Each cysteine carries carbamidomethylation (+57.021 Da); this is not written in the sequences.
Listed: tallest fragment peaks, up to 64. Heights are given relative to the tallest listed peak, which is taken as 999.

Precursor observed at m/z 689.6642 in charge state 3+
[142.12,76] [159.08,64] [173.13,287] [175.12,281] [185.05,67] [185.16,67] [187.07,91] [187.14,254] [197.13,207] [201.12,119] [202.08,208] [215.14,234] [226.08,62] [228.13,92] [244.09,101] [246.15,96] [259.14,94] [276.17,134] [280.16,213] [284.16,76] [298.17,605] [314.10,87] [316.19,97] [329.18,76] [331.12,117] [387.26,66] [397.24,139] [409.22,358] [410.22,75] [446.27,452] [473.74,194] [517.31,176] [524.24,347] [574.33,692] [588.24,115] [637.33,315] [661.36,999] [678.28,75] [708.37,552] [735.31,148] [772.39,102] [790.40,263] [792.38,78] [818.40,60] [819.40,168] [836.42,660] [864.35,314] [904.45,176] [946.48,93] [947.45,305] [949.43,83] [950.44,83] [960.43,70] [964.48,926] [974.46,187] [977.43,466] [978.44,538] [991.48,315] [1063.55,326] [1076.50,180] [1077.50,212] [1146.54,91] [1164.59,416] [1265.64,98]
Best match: GETYHFELVSNESGAGITR [firm]
Chemical formula: C89H135N25O32; Calculated monoisotopic mass: 2065.9705 Da; Matched intensity: 42%; Bond coverage: 14 of 18; Measured neutral mass: 2065.971 Da
Fragment ions: 175.12 (y1+), 276.17 (y2+), 446.27 (y4+), 517.31 (y5+), 574.33 (y6+), 661.36 (y7+), 790.40 (y8+), 904.45 (y9+), 991.48 (y10+), 187.07 (b2+), 588.24 (b5+), 735.31 (b6+), 864.35 (b7+), 977.43 (b8+), 1076.50 (b9+), 259.14 (y2-NH3+), 772.39 (y8-H2O+), 974.46 (y10-NH3+), 159.08 (a2+), 331.12 (internal SNE), 978.44 (b8+ 13C), 1077.50 (b9+ 13C)
Probable second peptide in the scan: ITTVQQAIDYAR (2+), giving 215.14 (b2+), 246.15 (y2+), 316.19 (b3+), 409.22 (y3+), 524.24 (y4+), 637.33 (y5+), 708.37 (y6+), 836.42 (y7+), 964.48 (y8+), 1063.55 (y9+), 1164.59 (y10+), 1265.64 (y11+)

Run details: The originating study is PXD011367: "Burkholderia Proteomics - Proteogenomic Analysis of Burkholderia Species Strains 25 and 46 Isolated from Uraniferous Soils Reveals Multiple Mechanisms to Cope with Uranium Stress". Derived from Burkholderia sp. H5.7(2011). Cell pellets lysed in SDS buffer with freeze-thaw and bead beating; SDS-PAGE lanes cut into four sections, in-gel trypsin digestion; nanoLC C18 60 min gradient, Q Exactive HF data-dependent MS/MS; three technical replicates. The sample: strain: SRS-46; genome: SAMN08567954; material: cells; treatment: uranyl nitrate; dose: 1000 µM uranium; time: 1 day; medium: 4 M medium with 0.04% yeast extract. Digestion of the proteins employed trypsin.